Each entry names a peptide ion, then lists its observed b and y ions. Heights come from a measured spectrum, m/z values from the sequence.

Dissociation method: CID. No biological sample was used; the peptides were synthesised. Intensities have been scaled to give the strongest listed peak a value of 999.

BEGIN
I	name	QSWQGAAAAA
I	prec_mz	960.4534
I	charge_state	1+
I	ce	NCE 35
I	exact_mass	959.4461
mass      abundance Ion
431.225   10        y6
530.236   30        b4
587.257   20        b5
658.294   90        b6
729.331   170       b7
800.369   549       b8
832.395   10        y9
871.406   999       b9
END

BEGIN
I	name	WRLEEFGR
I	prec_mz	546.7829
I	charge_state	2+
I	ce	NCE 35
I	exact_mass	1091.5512
mass      abundance Ion
175.119   166       y1
232.140   44        y2
254.629   11        y4(2+)
293.161   22        b4(2+)
319.151   11        y5(2+)
343.188   255       b2
357.682   11        b5(2+)
379.209   999       y3
431.216   44        b6(2+)
453.743   155       y7(2+)
456.272   133       b3
459.727   67        b7(2+)
508.251   500       y4
585.314   444       b4
637.294   222       y5
714.357   866       b5
750.378   833       y6
861.425   200       b6
906.479   11        y7
918.447   266       b7
END

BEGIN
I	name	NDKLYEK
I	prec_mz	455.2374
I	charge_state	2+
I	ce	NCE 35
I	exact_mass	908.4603
mass      abundance Ion
147.113   360       y1
230.077   270       b2
236.132   10        b4(2+)
276.155   210       y2
340.703   979       y5(2+)
358.172   100       b3
382.185   30        b6(2+)
398.216   879       y6(2+)
439.219   869       y3
471.256   260       b4
552.303   999       y4
634.320   210       b5
680.398   839       y5
763.362   509       b6
795.425   250       y6
END

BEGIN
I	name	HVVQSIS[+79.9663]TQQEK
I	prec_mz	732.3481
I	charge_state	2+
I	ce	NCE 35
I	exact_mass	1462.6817
mass      abundance Ion
237.135   569       b2
276.155   100       y2
332.692   30        b6(2+)
336.203   240       b3
400.663   40        y6(2+)
404.214   90        y3
416.192   40        b7(2+)
457.205   70        y7(2+)
464.262   789       b4
466.716   100       b8(2+)
500.721   130       y8(2+)
532.273   230       y4
551.294   260       b5
564.750   100       y9(2+)
594.774   160       b10(2+)
614.284   280       y10(2+)
633.320   579       y5
659.295   400       b11(2+)
663.819   639       y11(2+)
664.378   180       b6
800.319   619       y6
831.376   20        b7
913.403   150       y7
1000.435  300       y8
1060.482  110       b9
1128.493  20        y9
1188.541  100       b10
1227.562  999       y10
1317.583  210       b11
1326.630  40        y11
END